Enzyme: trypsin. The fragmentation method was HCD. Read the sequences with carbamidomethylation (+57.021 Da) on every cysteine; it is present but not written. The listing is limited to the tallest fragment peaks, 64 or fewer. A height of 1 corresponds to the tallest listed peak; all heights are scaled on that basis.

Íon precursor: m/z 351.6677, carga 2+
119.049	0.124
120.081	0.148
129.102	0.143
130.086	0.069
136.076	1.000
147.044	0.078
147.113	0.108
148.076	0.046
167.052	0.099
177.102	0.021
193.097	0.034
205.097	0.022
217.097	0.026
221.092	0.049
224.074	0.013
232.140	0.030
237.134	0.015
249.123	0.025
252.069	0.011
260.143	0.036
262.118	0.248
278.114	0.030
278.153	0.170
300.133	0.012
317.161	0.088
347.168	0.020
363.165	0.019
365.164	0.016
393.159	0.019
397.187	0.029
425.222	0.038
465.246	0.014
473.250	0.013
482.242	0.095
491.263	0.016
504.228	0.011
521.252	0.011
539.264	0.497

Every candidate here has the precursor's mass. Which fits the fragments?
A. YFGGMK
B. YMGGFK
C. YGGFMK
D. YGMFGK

The answer is C. The counts of b and y ions that match are 3 for A, 2 for B, 7 for C and 4 for D.

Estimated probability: 99%
Annotated peaks: 120.081 -> immonium F | 129.102 -> y1-18 | 130.086 -> y1-17 | 136.076 -> immonium Y | 147.113 -> y1 | 177.102 -> internal GF-28 | 193.097 -> a2 | 205.097 -> internal GF | 221.092 -> b2 | 260.143 -> y2-18 | 262.118 -> internal GGF | 278.114 -> b3 | 278.153 -> y2 | 393.159 -> internal GGFM | 425.222 -> y3 | 482.242 -> y4 | 539.264 -> y5